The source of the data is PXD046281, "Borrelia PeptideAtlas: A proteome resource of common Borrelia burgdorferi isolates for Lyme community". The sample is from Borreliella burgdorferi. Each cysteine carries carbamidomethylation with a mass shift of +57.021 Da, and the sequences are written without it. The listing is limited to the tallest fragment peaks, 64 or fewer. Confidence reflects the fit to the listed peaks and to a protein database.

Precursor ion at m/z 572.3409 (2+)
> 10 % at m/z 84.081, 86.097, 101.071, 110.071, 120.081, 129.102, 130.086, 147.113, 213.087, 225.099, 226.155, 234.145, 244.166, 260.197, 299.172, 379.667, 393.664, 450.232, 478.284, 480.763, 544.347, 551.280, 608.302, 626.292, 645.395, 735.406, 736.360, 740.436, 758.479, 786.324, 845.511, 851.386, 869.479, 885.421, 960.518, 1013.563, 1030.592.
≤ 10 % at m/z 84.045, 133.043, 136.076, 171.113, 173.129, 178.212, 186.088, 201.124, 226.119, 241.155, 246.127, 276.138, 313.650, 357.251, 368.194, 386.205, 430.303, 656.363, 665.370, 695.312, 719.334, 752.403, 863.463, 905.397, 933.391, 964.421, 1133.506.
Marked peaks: none made
First choice: no reliable match